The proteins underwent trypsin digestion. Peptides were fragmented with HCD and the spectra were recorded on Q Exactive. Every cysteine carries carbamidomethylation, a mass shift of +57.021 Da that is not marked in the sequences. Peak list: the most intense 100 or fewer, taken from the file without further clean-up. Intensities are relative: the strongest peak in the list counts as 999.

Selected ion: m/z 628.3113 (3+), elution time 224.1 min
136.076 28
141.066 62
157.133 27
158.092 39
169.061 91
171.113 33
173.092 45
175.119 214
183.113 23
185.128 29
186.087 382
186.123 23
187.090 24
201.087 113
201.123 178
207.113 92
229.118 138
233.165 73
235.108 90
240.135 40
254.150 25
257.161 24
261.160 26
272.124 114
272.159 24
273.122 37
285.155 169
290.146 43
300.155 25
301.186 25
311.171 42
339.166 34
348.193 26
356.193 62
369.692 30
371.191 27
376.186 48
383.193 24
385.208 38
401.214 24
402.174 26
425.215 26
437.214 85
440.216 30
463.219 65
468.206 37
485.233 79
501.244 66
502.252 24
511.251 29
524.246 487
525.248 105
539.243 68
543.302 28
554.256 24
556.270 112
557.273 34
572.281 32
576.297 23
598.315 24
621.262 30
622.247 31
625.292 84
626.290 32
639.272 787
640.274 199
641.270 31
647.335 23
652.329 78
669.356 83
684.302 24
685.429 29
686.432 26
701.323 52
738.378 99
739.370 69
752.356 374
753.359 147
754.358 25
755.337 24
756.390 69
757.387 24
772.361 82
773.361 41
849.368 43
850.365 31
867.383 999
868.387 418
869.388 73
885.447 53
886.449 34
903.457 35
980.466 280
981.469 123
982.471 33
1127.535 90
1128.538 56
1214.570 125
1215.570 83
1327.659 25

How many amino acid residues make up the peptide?
A total of 17 residues.

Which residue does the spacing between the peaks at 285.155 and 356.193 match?
The gap comes to 71.038. The residue that fits is alanine (A), residue mass 71.037.

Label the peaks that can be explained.
157.133 (int. AL-CO) | 158.092 (a2) | 169.061 (b2-NH3) | 171.113 (int. VA) | 173.092 (int. AE-CO) | 175.119 (y1) | 183.113 (int. LS-H2O) | 185.128 (int. AL) | 186.087 (b2) | 187.090 (b2 M+1) | 201.087 (int. AE) | 201.123 (int. LS) | 207.113 (int. SF-CO) | 229.118 (int. ID) | 233.165 (int. FI-CO) | 235.108 (int. SF) | 254.150 (int. ALS-H2O) | 257.161 (a3) | 261.160 (int. FI) | 272.124 (int. AEA) | 272.159 (int. ALS) | 273.122 (y2-NH3) | 285.155 (b3) | 290.146 (y2) | 300.155 (int. VAE) | 339.166 (b4-NH3) | 348.193 (int. LSF) | 356.193 (b4) | 371.191 (int. VAEA) | 376.186 (int. FID) | 385.208 (int. AEAL) | 437.214 (y3) | 463.219 (int. SFID) | 468.206 (b5-NH3) | 485.233 (b5) | 524.246 (y4) | 525.248 (y4 M+1) | 539.243 (b6-NH3) | 556.270 (b6) | 557.273 (b6 M+1) | 621.262 (y5-H2O) | 622.247 (y5-NH3) | 639.272 (y5) | 640.274 (y5 M+1) | 652.329 (b7-NH3) | 669.356 (b7) | 738.378 (b8-H2O) | 752.356 (y6) | 753.359 (y6 M+1) | 754.358 (y6 M+2) | 756.390 (b8) | 757.387 (b8 M+1) | 849.368 (y7-H2O) | 850.365 (y7-H2O M+1) | 867.383 (y7) | 868.387 (y7 M+1) | 869.388 (y7 M+2) | 885.447 (b9-H2O) | 886.449 (b9-H2O M+1) | 903.457 (b9) | 980.466 (y8) | 981.469 (y8 M+1) | 982.471 (y8 M+2) | 1127.535 (y9) | 1128.538 (y9 M+1) | 1214.570 (y10) | 1215.570 (y10 M+1) | 1327.659 (y11)

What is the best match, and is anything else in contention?
1. ANVAEALSFIDIDSFDR (high, 99%)